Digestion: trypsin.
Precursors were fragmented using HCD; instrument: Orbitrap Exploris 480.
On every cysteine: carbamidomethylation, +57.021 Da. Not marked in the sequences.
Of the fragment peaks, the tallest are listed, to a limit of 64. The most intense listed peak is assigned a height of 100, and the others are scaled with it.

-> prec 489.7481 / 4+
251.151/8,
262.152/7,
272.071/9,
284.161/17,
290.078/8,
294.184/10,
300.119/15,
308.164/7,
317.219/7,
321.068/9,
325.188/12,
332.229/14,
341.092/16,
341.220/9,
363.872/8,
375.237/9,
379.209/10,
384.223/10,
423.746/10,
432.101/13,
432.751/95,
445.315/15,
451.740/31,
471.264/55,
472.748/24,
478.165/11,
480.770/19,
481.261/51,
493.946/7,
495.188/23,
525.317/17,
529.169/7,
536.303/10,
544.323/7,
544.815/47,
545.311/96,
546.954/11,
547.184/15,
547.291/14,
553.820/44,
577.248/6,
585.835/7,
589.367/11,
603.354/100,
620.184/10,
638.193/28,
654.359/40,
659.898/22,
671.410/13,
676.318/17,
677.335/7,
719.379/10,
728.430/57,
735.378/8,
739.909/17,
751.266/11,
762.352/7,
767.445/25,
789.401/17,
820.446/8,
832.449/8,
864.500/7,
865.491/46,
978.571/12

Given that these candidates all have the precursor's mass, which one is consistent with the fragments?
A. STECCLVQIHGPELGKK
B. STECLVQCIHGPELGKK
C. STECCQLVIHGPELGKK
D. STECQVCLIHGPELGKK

Pick A, STECCLVQIHGPELGKK.

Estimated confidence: 99%
Fragment annotation: 251.151 is internal-IH | 272.071 is internal-EC-H2O | 290.078 is internal-EC | 300.119 is b3-H2O+ | 321.068 is internal-CC | 332.229 is y3+ | 341.220 is internal-LVQ | 379.209 is internal-QIH | 445.315 is y4+ | 478.165 is b4+ | 544.815 is y10-H2O++ | 545.311 is y10-NH3++ | 546.954 is y14+++ | 547.291 is y14+++ M+1 | 553.820 is y10++ | 603.354 is y11++ | 620.184 is b5-H2O+ | 638.193 is b5+ | 659.898 is y12++ | 671.410 is y6+ | 728.430 is y7+ | 739.909 is y13++ | 865.491 is y8+ | 978.571 is y9+